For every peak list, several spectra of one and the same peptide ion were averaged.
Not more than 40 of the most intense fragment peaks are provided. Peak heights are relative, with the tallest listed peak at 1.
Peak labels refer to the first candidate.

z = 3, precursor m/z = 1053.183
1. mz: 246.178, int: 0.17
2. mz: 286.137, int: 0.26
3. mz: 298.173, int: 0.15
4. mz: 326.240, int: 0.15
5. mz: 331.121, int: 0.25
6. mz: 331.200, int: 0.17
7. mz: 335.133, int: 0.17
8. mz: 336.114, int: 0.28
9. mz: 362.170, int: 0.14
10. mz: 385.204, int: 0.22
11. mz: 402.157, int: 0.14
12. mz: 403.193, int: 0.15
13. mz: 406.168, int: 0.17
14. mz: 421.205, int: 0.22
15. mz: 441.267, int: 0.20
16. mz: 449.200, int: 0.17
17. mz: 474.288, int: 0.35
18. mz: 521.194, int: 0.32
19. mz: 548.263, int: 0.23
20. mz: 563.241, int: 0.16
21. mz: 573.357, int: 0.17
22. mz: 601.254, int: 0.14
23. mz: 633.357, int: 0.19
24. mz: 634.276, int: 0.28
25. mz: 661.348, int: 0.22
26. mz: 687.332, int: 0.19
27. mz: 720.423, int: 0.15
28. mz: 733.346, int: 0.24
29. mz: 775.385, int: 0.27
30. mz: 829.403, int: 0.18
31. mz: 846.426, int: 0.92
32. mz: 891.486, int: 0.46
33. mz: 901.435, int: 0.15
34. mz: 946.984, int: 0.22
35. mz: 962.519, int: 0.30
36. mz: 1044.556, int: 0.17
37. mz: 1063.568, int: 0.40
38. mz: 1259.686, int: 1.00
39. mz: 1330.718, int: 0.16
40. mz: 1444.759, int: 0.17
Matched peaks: y2 246.178, y4 474.288, y5 573.357, y6 720.423, y8 891.486, y9 962.519, y10 1063.568, y12 1259.686, y13 1330.718, y14 1444.759, y18 2+ 946.984, y20-NH3 2+ 1044.556, LDG internal 286.137, PVT internal 298.173, IVL internal 326.240, GYN internal 335.133, DGY internal 336.114, FVD internal 362.170, VLDG internal 385.204, GYNA internal 406.168, IVLD internal 441.267, LDGY internal 449.200
Rank 1: N(+0.98)MEDC(+57.02)VFRIVLDGYNAPVTAGNFVDLVK (55%); or NMEDC(+57.02)VFRIVLDGYN(+0.98)APVTAGNFVDLVK (30%)
The peaks do not settle the modification site.

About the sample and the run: Species sampled: Zea mays. Ions fragmented via CID.